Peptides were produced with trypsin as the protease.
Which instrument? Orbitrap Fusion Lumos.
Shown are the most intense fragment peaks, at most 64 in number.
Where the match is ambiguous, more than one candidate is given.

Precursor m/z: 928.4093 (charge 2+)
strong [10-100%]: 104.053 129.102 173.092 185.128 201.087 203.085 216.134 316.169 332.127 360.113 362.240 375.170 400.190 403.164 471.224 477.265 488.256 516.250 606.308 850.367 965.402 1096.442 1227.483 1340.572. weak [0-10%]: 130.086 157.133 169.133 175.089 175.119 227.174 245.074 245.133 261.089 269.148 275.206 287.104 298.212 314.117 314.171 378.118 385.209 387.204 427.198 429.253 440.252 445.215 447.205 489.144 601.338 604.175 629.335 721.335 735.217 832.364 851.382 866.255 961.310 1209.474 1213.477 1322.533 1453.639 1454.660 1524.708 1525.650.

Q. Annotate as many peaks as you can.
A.
| m/z | ion |
|---|---|
| 275.206 | y2 |
| 362.240 | y3 |
| 477.265 | y4 |
| 606.308 | y5 |
| 721.335 | y6 |
| 850.367 | y7 |
| 965.402 | y8 |
| 1096.442 | y9 |
| 1227.483 | y10 |
| 1340.572 | y11 |
| 1453.639 | y12 |
| 1524.708 | y13 |
| 201.087 | b2 |
| 332.127 | b3 |
| 403.164 | b4 |
| 516.250 | b5 |
| 629.335 | b6 |
| 129.102 | y1-H2O |
| 130.086 | y1-NH3 |
| 832.364 | y7-H2O |
| 1209.474 | y10-H2O |
| 314.117 | b3-H2O |
| 173.092 | a2 |
| 375.170 | a4 |
| 488.256 | a5 |
| 601.338 | a6 |
| 157.133 | int AL-CO |
| 175.089 | int MA-CO |
| 185.128 | int AL |
| 203.085 | int MA |
| 216.134 | int SK |
| 227.174 | int LL |
| 245.074 | int DE |
| 245.133 | int LM |
| 261.089 | int EM |
| 298.212 | int ALL |
| 316.169 | int MAL |
| 429.253 | int MALL |
| 489.144 | int DEDE |
| 104.053 | imm. M |

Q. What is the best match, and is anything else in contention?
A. AEMALLMMDEDEDSKK
Confidence: 0.99